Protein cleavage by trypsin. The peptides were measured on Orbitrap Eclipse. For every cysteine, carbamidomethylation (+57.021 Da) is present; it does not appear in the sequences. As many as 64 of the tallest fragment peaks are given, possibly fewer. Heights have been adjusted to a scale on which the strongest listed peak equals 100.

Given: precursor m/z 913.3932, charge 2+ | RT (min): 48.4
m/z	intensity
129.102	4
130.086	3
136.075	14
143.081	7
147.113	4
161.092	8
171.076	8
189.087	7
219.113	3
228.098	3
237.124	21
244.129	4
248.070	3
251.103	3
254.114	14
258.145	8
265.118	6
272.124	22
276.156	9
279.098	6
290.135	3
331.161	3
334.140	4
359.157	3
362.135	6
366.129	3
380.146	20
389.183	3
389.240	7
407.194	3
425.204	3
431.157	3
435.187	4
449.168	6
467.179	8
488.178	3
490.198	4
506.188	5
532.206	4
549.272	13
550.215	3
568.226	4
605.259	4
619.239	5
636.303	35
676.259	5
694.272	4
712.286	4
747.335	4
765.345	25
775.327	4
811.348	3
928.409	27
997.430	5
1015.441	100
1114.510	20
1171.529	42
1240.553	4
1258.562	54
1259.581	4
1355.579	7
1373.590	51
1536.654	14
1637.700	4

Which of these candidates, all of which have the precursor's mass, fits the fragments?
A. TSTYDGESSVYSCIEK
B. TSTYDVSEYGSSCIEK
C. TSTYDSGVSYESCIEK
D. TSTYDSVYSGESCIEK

C, sequence TSTYDSGVSYESCIEK. Matched b and y ions stand at 12 for A, 12 for B, 19 for C and 14 for D.

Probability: 0.99
Marked peaks:
147.113  y1
276.156  y2
389.240  y3
549.272  y4
636.303  y5
765.345  y6
928.409  y7
1015.441  y8
1114.510  y9
1171.529  y10
1258.562  y11
1373.590  y12
1536.654  y13
1637.700  y14
189.087  b2
290.135  b3
568.226  b5
712.286  b7
811.348  b8
129.102  y1-18
130.086  y1-17
258.145  y2-18
747.335  y6-18
997.430  y8-18
1240.553  y11-18
1355.579  y12-18
171.076  b2-18
272.124  b3-18
435.187  b4-18
550.215  b5-18
694.272  b7-18
161.092  a2
237.124  int TY-28
244.129  int SGV
248.070  int SC
251.103  int SY
265.118  int TY
279.098  int YD
331.161  int SGVS
359.157  int DSGV
362.135  int TYD-18
366.129  int YDS
380.146  int TYD
407.194  int GVSY
467.179  int STYD
490.198  int ESCI
136.075  imm Y